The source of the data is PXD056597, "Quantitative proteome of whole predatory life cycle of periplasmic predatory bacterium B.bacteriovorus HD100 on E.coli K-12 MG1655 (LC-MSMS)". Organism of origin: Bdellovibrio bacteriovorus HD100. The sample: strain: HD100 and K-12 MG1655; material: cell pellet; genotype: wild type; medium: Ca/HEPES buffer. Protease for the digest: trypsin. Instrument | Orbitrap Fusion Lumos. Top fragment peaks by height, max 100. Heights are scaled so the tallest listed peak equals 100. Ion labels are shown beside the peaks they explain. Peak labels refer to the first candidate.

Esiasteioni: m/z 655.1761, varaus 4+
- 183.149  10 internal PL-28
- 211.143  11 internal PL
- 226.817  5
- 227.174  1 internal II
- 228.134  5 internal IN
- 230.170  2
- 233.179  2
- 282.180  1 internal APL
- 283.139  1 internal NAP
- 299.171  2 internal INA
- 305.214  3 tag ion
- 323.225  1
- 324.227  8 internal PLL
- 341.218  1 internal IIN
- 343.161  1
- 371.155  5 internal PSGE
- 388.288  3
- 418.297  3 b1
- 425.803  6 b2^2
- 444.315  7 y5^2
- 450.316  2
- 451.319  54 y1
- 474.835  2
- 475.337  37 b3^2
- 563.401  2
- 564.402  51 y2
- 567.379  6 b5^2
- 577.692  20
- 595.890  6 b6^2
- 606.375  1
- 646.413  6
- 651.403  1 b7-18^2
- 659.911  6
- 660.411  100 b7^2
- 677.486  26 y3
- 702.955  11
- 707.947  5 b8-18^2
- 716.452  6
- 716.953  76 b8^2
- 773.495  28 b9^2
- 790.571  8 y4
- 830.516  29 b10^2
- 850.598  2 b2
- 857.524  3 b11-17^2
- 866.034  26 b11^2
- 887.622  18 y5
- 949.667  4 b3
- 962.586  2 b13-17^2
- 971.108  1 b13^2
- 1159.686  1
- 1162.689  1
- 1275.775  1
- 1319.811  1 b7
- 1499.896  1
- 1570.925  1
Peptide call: (+304.21)-LK(+304.21)VPSGEIINAPLLLK(+304.21) - near certain, 99%
Mods: a TMTpro tag on the N-terminus, a TMTpro tag on K2 and a TMTpro tag on K16; Mass error: -0.4 ppm; Explained intensity: 88%; Protein: Putative N-acetylneuraminic acid synthetase (neuB, Q6MMF1); Position in protein: 115-130; Protein's organism: Bdellovibrio bacteriovorus; Neutral mass: 2616.675 Da; Residues the ladder does not order: P4-S5